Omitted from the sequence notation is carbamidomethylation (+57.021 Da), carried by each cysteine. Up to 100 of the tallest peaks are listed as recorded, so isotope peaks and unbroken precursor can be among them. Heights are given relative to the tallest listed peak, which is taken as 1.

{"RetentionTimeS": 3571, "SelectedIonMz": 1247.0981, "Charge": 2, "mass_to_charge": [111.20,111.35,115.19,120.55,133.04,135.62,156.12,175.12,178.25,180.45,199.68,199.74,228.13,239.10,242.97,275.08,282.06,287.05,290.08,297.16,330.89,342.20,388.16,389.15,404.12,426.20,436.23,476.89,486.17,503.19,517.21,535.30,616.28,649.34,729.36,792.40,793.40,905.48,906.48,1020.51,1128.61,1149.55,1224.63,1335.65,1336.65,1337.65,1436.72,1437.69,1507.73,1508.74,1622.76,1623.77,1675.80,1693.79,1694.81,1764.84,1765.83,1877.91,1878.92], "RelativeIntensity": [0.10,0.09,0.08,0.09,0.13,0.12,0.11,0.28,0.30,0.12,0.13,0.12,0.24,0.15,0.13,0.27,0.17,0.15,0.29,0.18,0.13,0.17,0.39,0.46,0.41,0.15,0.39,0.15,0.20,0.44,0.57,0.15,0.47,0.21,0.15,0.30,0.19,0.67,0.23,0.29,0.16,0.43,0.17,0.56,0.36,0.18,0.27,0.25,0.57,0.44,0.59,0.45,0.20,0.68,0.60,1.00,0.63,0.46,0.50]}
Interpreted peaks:
Imm-C(cam): 133.04
y1: 175.12
b2: 228.13
internal NC: 275.08
internal CE: 290.08
internal EVI: 342.20
b3: 388.16
internal CEV: 389.15
internal NCE: 404.12
y3: 436.23
internal NCEV: 503.19
b4: 517.21
y4: 535.30
b5: 616.28
y5: 649.34
b6: 729.36
y6: 792.40
y6 M+1: 793.40
y7: 905.48
y7 M+1: 906.48
y8: 1020.51
y9: 1149.55
y11: 1335.65
y11 M+1: 1336.65
y11 M+2: 1337.65
y12: 1436.72
y13: 1507.73
y13 M+1: 1508.74
y14: 1622.76
y14 M+1: 1623.77
y15-H2O: 1675.80
y15: 1693.79
y15 M+1: 1694.81
y16: 1764.84
y16 M+1: 1765.83
y17: 1877.91
y17 M+1: 1878.92
Top hit: LNCEVIAADATSVEDLE[Methyl]NVFNR (probable)
Monoisotopic mass: 2492.1853 Da
Precursor error: -1.5 ppm
Matched intensity: 82%
Bond coverage: 18 of 21
Neutral mass: 2492.182 Da
Order not shown by the fragments: L1-N2, S12-V13, F20-N21

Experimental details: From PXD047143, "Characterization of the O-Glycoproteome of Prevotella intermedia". Material from Prevotella intermedia ATCC 25611 = DSM 20706 was analysed. The sample: strain: ATCC 25611. Proteolysis: trypsin. Spectra from Orbitrap Fusion Lumos.